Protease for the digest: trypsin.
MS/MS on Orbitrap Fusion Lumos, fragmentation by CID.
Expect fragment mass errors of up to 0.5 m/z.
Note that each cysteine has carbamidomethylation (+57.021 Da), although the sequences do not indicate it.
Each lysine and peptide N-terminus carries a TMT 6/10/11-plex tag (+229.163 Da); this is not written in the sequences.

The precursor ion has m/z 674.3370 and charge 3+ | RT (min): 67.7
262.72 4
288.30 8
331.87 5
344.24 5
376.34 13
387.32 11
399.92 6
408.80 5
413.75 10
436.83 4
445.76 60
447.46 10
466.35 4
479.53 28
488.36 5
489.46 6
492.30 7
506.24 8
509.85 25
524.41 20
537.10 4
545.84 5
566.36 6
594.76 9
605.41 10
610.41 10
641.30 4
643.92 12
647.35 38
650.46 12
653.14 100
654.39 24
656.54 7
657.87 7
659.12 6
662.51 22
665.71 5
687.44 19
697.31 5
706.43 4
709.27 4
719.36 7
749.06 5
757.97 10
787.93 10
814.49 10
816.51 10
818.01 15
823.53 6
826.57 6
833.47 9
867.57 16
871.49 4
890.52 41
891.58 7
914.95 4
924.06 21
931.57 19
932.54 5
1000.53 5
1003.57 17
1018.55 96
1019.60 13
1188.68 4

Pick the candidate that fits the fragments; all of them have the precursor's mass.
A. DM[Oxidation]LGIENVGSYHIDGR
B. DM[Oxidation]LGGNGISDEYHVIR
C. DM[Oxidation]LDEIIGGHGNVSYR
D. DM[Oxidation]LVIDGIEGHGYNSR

Best fit: B
Number of matched b and y ions: 7 for A, 26 for B, 7 for C and 8 for D.

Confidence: high, 99%
Ion assignments: {"y_8+": 1018.55, "b_7++": 445.76, "b_7+": 890.52, "y_8++": 509.85, "b_4+": 662.51, "b_15++": 924.06, "y_4+": 524.41, "y_7+": 931.57, "y_5+": 687.44, "b_8+": 1003.57, "b_14++": 867.57, "b_13++": 818.01, "y_8+ M+1": 1019.60, "y_3+": 387.32, "y_6+": 816.51, "b_3+": 605.41, "b_6+": 833.47, "y_2+": 288.30, "b_5+": 719.36, "b_2+": 492.30, "b_7+ M+1": 891.58, "y_9++": 566.36, "y_6++": 408.80, "b_9++": 545.84, "y_8-H2O+": 1000.53, "y_5++": 344.24, "y_7+ M+1": 932.54, "y_7++": 466.35, "y_4++": 262.72, "y_10+": 1188.68}